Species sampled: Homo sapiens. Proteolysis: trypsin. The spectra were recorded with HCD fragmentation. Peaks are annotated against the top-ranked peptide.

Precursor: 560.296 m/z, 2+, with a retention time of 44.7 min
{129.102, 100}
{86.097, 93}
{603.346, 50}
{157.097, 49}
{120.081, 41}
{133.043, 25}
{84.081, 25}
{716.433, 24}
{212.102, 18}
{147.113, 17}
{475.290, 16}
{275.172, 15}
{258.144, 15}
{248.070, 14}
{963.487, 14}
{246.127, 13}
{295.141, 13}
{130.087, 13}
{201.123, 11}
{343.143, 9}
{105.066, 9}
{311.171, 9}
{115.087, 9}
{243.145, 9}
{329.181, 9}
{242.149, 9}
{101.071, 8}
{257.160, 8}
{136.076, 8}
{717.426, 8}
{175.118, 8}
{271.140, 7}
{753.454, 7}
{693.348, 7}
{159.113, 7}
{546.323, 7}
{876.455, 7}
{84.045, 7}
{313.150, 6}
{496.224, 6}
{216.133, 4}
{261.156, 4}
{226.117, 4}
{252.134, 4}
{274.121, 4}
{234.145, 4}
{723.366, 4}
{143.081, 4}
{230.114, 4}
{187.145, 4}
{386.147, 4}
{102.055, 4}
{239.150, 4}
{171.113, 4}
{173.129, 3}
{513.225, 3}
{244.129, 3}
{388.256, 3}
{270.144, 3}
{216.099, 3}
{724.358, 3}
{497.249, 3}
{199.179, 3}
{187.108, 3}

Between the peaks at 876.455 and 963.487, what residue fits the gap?
Subtraction gives 87.032, which matches the residue mass of serine (S) (87.032).

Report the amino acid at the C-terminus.
K (lysine).

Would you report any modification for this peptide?
Yes - carbamylation on the N-terminus and carbamidomethylation on C3.

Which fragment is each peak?
84.045: imm. Q-NH3, 84.081: imm. K-NH3, 86.097: imm. L/I, 101.071: imm. Q, 129.102: a1, 130.087: y1-NH3, 133.043: imm. C(cam), 147.113: y1, 157.097: b1, 171.113: internal-LG, 173.129: internal-SL-CO, 201.123: internal-SL, 216.099: internal-GAS, 216.133: a2, 226.117: b2-H2O, 242.149: internal-LQ, 244.129: b2, 246.127: internal-C(cam)L-CO, 248.070: internal-SC(cam), 257.160: y2-H2O, 258.144: y2-NH3, 274.121: internal-C(cam)L, 275.172: y2, 311.171: internal-SLQ-H2O, 329.181: internal-SLQ, 386.147: b3-H2O, 388.256: y3, 475.290: y4, 546.323: y5, 603.346: y6, 716.433: y7, 876.455: y8, 963.487: y9

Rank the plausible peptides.
1. (carb)-LSC(cam)LGASLQK | 99%

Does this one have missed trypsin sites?
None were missed.